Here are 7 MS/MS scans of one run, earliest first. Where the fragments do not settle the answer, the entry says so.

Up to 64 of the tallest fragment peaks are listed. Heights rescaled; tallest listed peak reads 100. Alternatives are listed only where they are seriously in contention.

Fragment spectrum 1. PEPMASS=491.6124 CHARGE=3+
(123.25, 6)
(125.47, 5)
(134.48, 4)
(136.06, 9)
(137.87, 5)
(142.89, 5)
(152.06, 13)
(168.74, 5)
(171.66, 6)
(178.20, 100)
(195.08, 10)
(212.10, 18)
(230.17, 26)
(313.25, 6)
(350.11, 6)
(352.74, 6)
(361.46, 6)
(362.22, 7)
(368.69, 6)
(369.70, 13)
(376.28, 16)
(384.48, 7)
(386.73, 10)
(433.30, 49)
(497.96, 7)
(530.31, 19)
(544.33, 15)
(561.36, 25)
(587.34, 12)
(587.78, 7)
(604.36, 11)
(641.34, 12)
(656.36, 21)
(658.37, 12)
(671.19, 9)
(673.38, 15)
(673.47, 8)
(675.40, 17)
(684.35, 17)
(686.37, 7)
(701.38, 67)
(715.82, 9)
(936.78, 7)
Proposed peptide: (+229.16)-KGDGNPNQGK(+229.16)
Match probability: 65%
Other possibilities: K(+229.16)GDGNPNQGK(+229.16) (35%)
Organism: Mus musculus
Assignments (first sequence):
mz,ion
701.38,b5+
433.30,y2+
230.17,whole tag
561.36,y3+
530.31,b3+
212.10,int NP
684.35,b5-NH3+
675.40,y4+
376.28,y1+
673.38,a5+
544.33,y3-NH3+
587.34,b4+
658.37,y4-NH3+
386.73,y5++

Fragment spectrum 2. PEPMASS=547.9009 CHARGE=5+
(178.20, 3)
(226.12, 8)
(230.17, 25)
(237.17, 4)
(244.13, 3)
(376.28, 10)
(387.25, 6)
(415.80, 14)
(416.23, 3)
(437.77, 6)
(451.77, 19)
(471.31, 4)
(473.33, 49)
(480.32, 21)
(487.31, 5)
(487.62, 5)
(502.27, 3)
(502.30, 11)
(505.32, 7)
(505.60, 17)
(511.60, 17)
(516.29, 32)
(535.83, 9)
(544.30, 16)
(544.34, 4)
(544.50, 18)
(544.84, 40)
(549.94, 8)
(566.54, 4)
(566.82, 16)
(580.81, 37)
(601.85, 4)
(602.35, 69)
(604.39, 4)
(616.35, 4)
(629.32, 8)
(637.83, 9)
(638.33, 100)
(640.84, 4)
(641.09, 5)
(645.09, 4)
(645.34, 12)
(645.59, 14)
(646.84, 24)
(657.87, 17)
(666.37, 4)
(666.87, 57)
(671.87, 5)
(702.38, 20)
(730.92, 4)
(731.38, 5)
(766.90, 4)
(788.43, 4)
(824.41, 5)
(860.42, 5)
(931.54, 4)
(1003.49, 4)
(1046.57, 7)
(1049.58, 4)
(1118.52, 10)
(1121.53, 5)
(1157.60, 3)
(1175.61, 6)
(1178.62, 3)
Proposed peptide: GEK(+229.16)EEEDK(+229.16)EDEEK(+229.16)PK(+229.16)
Match probability: 99%
Elemental formula: C106[13C]16H199N23[15N]4O42; Explained intensity: 49%; Bonds covered: 7 of 14; Organism: Mus musculus
Assignments:
mz,ion
602.35,y6++
666.87,y7++
473.33,y2+
544.84,y5++
230.17,whole tag
480.32,y4++
702.38,b8++
544.50,prec-NH3^5
511.60,b9+++
657.87,y7-H2O++
544.30,prec-H2O^5
415.80,y3++
376.28,y1+
535.83,y5-H2O++
549.94,b10+++
487.31,int EK(+229.16)
824.41,b10++
731.38,int EEDK(+229.16)
766.90,b9++
471.31,y4-H2O++
237.17,y2++
616.35,int EK(+229.16)E

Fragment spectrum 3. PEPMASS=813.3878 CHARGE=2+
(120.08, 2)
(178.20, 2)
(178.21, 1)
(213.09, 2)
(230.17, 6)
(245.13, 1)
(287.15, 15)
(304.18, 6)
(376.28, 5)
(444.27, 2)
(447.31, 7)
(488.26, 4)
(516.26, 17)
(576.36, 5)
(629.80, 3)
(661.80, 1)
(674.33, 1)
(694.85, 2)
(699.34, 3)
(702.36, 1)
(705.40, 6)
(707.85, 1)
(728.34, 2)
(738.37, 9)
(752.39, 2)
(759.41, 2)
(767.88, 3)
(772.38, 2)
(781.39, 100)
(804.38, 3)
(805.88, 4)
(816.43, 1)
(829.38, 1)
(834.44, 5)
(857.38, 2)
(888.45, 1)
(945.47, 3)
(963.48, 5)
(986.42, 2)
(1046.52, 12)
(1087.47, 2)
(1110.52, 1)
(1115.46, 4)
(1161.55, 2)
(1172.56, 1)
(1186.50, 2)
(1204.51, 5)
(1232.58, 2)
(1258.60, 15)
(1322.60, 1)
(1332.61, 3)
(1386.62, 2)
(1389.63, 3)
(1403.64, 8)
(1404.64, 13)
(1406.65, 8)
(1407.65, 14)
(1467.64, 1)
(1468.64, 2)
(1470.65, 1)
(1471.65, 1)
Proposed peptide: FRPDM(+15.99)EEEEAK(+229.16)
Match probability: 99%
Elemental formula: C66[13C]4H109N16[15N]O25S; Explained intensity: 69%; Bonds covered: 8 of 10; Organism: Mus musculus
Assignments:
mz,ion
781.39,prec-CH4SO++
516.26,b4+
1258.60,y9-CH4SO+
287.15,b2-NH3+
1046.52,y7-CH4SO+
447.31,y2+
230.17,whole tag
304.18,b2+
705.40,y4+
834.44,y5+
376.28,y1+
963.48,y6+
576.36,y3+
488.26,a4+
1115.46,b9-CH4SO+
629.80,y9-CH4SO++
804.38,prec-H2O++
945.47,y6-H2O+
1161.55,y8-CH4SO+
986.42,b8-CH4SO+
120.08,imm F
728.34,b6-CH4SO+
857.38,b7-CH4SO+
1186.50,b10-CH4SO+
1322.60,y9+
1110.52,y7+
661.80,y9++
816.43,y5-H2O+

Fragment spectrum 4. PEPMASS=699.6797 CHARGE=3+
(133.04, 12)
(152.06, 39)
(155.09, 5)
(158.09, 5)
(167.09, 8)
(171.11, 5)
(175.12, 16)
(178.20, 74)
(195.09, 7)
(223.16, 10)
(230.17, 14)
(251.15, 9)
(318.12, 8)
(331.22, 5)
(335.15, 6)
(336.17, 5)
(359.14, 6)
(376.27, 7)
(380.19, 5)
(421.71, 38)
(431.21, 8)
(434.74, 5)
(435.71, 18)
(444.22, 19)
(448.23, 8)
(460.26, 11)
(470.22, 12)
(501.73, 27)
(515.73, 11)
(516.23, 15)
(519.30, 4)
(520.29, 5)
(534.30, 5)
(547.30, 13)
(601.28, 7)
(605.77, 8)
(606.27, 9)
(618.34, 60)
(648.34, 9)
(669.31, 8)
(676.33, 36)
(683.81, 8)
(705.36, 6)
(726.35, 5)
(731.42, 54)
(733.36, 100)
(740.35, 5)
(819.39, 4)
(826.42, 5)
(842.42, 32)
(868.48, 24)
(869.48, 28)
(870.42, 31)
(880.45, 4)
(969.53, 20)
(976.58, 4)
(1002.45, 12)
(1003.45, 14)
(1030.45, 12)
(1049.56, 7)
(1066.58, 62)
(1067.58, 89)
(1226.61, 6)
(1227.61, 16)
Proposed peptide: (+229.16)-TESEGHC(+57.02)PTHIAVLC(+57.02)R as its M+1 isotope
Match probability: 99%
Elemental formula: C84[13C]4H143N26[15N]O28S2; Explained intensity: 77%; Bonds covered: 14 of 15; Organism: Mus musculus
Assignments:
mz,ion
733.36,b5+
1067.58,y9+ isotope
1066.58,y9+
618.34,y5+
731.42,y6+
676.33,b4+
842.42,a6+
870.42,b6+
869.48,y7+ isotope
868.48,y7+
969.53,y8+
444.22,int AVLC(+57.02)
435.71,b6++
175.12,y1+
1227.61,y10+ isotope
516.23,b7++ isotope
230.17,whole tag
1003.45,a7+ isotope
547.30,b3+
1002.45,a7+
1030.45,b7+
133.04,imm C(cam)
515.73,b7++
460.26,b2+
223.16,int HI-CO
648.34,a4+
606.27,b9-H2O++ isotope
251.15,int HI
318.12,y2-NH3+
605.77,b9-H2O++
448.23,y3+
431.21,y3-NH3+
167.09,int GH-CO
1049.56,y9-NH3+
195.09,int GH
335.15,y2+
1226.61,y10+
705.36,a5+
359.14,int C(+57.02)PT
520.29,int PTHIA
434.74,y7++
171.11,int AV
331.22,b1+
158.09,y1-NH3+
336.17,int PTH
519.30,a3+

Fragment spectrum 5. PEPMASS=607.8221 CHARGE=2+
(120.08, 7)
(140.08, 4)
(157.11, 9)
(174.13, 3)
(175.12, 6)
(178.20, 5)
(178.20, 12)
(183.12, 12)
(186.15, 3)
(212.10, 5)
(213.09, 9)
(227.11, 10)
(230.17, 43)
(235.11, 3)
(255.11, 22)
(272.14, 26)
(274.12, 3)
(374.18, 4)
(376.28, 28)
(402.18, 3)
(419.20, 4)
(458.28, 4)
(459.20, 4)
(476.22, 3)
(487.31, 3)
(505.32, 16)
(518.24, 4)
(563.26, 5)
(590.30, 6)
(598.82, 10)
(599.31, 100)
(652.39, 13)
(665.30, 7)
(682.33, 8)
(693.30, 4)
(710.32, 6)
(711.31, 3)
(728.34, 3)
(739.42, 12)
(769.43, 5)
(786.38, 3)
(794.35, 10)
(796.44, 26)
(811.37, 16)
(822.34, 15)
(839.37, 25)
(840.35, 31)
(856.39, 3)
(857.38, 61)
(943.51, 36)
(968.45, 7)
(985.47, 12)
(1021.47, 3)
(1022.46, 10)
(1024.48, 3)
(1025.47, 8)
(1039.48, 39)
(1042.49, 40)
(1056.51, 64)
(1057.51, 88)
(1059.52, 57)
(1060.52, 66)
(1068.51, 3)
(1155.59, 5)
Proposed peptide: RDFGSFEK(+229.16)
Match probability: 99%
Elemental formula: C52[13C]4H84N13[15N]O16; Explained intensity: 41%; Bonds covered: 6 of 7; Organism: Mus musculus
Assignments:
mz,ion
599.31,prec-NH3++
230.17,whole tag
943.51,y6+
376.28,y1+
796.44,y5+
272.14,b2+
839.37,b7+
255.11,b2-NH3+
505.32,y2+
811.37,a7+
822.34,b7-NH3+
652.39,y3+
739.42,y4+
598.82,prec-H2O++
682.33,a6+
120.08,imm F
710.32,b6+
563.26,b5+
419.20,b3+
459.20,b4-NH3+
693.30,b6-NH3+
402.18,b3-NH3+
476.22,b4+
487.31,y2-H2O+

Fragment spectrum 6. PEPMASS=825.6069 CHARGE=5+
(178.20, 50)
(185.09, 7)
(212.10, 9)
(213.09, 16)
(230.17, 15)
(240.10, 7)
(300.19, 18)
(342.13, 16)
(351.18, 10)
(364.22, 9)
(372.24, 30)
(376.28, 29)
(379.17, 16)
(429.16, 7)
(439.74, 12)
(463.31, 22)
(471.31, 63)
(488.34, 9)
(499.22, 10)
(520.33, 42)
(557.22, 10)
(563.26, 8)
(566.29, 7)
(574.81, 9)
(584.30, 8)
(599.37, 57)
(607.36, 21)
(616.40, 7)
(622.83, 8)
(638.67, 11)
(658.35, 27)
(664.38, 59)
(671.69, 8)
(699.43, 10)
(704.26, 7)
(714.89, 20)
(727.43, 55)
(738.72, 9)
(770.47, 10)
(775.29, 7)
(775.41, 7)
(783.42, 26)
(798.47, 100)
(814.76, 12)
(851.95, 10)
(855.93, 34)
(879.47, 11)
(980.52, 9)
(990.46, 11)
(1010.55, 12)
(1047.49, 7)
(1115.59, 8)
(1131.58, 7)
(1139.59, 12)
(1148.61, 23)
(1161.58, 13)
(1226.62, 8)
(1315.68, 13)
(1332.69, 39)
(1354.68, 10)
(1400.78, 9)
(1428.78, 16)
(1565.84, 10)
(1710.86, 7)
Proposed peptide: (+229.16)-AAVQQAPDESQM(+15.99)AQTPDGTQLPSGHPSPATSQGSGSK(+229.16) as its M+1 isotope
Match probability: 98%
Elemental formula: C165[13C]8H278N48[15N]2O64S; Explained intensity: 70%; Bonds covered: 20 of 36; Organism: Mus musculus
Assignments:
mz,ion
798.47,b6+
471.31,b3+
664.38,y5+
599.37,b4+
727.43,b5+
520.33,y3+
1332.69,y12+
855.93,y16++
372.24,b2+
376.28,y1+
1148.61,y10+
463.31,y2+
607.36,y4+
342.13,int PDE
379.17,int PSGH
213.09,int PD
230.17,whole tag
1161.58,y22++
1139.59,b9+
1010.55,b8+
879.47,y7+
699.43,a5+
1354.68,b11+
557.22,int PDESQ
499.22,int PDGTQ
770.47,a6+
574.81,y10++
980.52,y8+
563.26,int PSGHPS
1226.62,b10+
775.41,y6-NH3+
566.29,y10-NH3++
704.26,int PDESQM(+15.99)
1131.58,y10-NH3+
429.16,int PDES
1710.86,y16+
185.09,int PS

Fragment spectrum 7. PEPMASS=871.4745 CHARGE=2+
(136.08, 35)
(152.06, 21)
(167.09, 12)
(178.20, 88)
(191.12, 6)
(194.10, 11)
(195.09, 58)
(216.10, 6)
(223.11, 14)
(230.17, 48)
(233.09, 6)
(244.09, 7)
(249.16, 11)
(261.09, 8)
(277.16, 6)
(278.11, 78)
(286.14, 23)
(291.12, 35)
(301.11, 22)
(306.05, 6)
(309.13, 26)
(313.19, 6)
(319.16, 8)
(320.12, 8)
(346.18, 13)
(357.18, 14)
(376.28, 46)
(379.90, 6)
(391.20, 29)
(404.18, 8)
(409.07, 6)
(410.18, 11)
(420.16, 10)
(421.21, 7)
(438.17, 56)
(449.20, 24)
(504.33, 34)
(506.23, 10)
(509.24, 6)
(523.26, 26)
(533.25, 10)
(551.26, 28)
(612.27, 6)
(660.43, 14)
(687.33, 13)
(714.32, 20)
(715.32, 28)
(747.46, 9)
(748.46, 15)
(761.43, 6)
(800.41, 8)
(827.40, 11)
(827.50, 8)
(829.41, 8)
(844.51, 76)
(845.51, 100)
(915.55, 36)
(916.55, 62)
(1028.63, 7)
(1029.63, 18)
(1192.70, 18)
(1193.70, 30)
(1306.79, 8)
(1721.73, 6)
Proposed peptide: HGNEIYIAPSGVQK(+229.16)
Match probability: 99%
Elemental formula: C75[13C]4H125N20[15N]O23; Explained intensity: 46%; Bonds covered: 11 of 13; Organism: Mus musculus
Assignments:
mz,ion
844.51,y6+
195.09,b2+
438.17,b4+
230.17,whole tag
376.28,y1+
915.55,y7+
291.12,b3-H2O+
136.08,imm Y
504.33,y2+
551.26,b5+
309.13,b3+
523.26,a5+
301.11,int GNE
714.32,b6+
660.43,y4+
357.18,int NEI
167.09,a2+
410.18,a4+
827.40,b7+
420.16,b4-H2O+
533.25,b5-H2O+
747.46,y5+
1028.63,y8+

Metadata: Organism: Mus musculus. Experimental condition: run type: fraction series; material: liver; genotype: Hlcs floxed; time: 24 h fasted; tmt mix: eGFP-injected control and iCre-injected Hlcs liver knockout; fraction: 19. Peptides were generated by digestion with trypsin. Fragmentation by HCD; spectra measured on Orbitrap Fusion Lumos.